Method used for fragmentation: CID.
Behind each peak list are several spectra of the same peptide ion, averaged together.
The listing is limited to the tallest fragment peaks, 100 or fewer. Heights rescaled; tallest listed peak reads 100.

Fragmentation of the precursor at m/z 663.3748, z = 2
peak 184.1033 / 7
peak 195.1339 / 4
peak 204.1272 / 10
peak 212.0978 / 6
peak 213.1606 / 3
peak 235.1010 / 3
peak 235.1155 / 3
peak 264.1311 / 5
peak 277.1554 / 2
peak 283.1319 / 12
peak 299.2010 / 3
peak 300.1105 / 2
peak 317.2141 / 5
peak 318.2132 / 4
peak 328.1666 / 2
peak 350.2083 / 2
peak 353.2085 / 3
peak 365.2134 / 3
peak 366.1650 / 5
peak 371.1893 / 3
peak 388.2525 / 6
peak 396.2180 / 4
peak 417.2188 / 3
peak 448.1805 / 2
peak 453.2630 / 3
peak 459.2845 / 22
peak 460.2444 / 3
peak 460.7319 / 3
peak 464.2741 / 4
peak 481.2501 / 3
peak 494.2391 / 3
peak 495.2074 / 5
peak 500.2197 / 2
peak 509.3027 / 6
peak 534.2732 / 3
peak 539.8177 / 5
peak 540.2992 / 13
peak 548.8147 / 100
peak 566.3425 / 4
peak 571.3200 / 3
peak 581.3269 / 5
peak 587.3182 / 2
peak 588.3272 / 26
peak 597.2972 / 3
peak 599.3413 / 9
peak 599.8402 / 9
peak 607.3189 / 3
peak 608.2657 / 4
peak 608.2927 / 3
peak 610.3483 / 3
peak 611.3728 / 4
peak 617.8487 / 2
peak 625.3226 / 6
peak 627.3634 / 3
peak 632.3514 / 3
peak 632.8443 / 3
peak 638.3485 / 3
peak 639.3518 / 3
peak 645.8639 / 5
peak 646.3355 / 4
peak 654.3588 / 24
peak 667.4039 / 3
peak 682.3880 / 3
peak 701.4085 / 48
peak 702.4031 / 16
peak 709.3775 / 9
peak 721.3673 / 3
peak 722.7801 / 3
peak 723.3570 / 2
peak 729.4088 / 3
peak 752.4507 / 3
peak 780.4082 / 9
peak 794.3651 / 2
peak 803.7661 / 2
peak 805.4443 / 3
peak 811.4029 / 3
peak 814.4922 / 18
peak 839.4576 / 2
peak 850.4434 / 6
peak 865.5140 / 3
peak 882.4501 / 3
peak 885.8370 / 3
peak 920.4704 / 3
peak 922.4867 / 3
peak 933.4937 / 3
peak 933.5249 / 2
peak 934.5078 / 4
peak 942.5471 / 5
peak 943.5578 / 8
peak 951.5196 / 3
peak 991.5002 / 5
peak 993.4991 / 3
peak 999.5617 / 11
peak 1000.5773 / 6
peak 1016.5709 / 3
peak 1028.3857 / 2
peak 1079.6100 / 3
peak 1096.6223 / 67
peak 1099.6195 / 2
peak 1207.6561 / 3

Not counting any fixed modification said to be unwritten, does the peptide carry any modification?
The answer is no.

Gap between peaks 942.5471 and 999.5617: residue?
The residue matching the gap of 57.0146 is glycine (G), residue mass 57.0215.

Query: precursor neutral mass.
That works out to 1324.735 Da: (m/z − 1.00728) × 2.

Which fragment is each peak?
mz,ion
317.21,y3 +LGK
388.25,y4 +A
459.28,y5 +A
588.33,y6 +E
701.41,y7 +L
814.49,y8 +L
942.55,y9 +Q
999.56,y10 +G
1096.62,y11 +P
548.81,y11++
599.34,y12++ +T
625.32,b6
299.20,y3-H2O
540.30,y11-NH3++
212.10,b2-H2O
495.21,b5-NH3
607.32,b6-H2O
608.29,b6-NH3
920.47,b9-H2O
991.50,b10-H2O
654.36,p-H2O++
283.13,int. PGQ
396.22,int. PGQL
509.30,int. PGQLL
638.35,int. PGQLLE
599.84,y12++ M+1
702.40,y7 M+1
1000.58,y10 M+1

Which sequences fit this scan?
QTPGQLLEAALGK
ID confidence: very strong
Runners-up: none found

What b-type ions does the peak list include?
b6.

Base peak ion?
You are looking at y11++ at m/z 548.8147, which corresponds to the last 11 residues (PGQLLEAALGK), charge 2+.